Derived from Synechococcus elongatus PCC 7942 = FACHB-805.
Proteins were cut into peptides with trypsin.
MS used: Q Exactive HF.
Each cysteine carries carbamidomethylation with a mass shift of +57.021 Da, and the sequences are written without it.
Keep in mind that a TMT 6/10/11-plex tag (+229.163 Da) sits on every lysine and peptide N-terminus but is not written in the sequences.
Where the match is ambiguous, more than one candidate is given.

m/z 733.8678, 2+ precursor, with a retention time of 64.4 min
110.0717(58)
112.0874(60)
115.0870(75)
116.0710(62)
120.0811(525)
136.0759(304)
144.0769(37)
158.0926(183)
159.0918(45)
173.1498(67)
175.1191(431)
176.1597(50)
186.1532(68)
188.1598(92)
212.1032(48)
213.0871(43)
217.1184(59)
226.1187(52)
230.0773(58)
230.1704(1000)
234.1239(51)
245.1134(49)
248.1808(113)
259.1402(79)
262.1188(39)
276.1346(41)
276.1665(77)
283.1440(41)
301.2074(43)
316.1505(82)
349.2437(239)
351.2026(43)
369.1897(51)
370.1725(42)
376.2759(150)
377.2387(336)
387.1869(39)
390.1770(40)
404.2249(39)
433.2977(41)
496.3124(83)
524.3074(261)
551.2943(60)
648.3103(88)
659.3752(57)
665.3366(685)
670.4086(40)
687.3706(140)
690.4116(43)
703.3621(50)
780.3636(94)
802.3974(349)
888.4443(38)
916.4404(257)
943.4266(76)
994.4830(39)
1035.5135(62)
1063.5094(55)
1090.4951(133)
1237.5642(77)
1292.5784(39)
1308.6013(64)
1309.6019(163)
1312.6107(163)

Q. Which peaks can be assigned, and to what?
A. 112.09 (imm(R-NH3)); 120.08 (imm(F)); 136.08 (imm(Y)); 158.09 (y1-NH3); 175.12 (y1); 230.08 (internal-N(+0.98)N); 230.17 (tag ion); 234.12 (internal-NF-CO); 259.14 (y2-NH3); 262.12 (internal-NF); 276.13 (internal-FQ); 276.17 (y2); 349.24 (a1); 377.24 (b1); 390.18 (internal-NFQ); 404.22 (y3); 496.31 (a2); 524.31 (b2); 551.29 (y4); 648.31 (y5-NH3); 659.38 (a3); 665.34 (y5); 687.37 (b3); 780.36 (y6); 802.40 (b4); 888.44 (a5); 916.44 (b5); 943.43 (y7); 1035.51 (a6); 1063.51 (b6); 1090.50 (y8)

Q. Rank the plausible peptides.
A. FFYN(+0.98)NFQTR
Estimated probability: 99%
Alternative assignments: nothing close

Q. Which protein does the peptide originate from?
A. Phycobilisome rod linker polypeptide (Synpcc7942_1050, Q31PD9), residues 86 to 94; it is shared, with other genes numbering 1.

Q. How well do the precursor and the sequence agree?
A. Referenced to the computed m/z of 733.8669, the error is +1.2 ppm.

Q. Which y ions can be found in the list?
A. y1, y2, y3, y4, y5, y6, y7 and y8.

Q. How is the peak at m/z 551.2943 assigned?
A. The ion y4 gives the peak at m/z 551.2943; it corresponds to the last 4 residues (FQTR), charge 1+.